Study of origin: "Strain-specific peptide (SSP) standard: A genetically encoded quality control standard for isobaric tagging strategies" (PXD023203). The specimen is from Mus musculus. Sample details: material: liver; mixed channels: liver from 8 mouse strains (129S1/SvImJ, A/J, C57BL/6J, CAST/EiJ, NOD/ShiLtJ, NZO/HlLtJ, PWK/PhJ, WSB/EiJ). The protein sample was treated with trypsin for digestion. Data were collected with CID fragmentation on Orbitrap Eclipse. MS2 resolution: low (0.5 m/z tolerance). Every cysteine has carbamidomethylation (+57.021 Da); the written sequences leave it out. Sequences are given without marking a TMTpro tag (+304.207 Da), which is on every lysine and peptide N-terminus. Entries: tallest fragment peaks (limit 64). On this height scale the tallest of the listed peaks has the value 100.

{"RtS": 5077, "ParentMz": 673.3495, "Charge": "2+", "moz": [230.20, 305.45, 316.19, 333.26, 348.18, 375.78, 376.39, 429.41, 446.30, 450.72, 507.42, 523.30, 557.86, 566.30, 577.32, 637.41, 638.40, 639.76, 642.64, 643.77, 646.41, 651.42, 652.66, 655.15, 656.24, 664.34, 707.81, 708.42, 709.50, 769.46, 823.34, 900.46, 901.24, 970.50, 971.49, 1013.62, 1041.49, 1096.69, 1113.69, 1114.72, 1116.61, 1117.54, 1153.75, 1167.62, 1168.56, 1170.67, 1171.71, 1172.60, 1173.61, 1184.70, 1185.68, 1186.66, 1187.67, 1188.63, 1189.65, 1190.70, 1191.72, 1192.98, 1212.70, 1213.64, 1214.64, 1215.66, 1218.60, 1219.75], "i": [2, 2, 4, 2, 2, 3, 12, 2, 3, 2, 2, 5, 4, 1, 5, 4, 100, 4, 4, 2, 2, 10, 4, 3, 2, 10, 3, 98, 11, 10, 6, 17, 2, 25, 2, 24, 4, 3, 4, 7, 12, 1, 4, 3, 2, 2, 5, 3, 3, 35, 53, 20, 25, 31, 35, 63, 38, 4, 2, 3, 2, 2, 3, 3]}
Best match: AFDMMLTGR
Probability: 0.99
Formula: C52[13C]7H97N13[15N]2O16S2
Monoisotopic mass: 1344.6855 Da
Bonds covered: 8 of 8
Organism: Mus musculus
Precursor neutral mass: 1344.684 Da
Termini: one end was not made by the enzyme
Ion assignments:
638.40 → b3
708.42 → y6
970.50 → y8
1013.62 → b6
900.46 → b5
376.39 → b1
709.50 → y6 iso1
664.34 → prec-H2O++
769.46 → b4
1114.72 → b7
823.34 → y7
1171.71 → b8
523.30 → b2
577.32 → y5
1153.75 → b8-H2O
316.19 → y3-NH3
446.30 → y4
1172.60 → b8 iso1
1096.69 → b7-H2O
429.41 → y4-NH3
333.26 → y3
971.49 → y8 iso1
348.18 → a1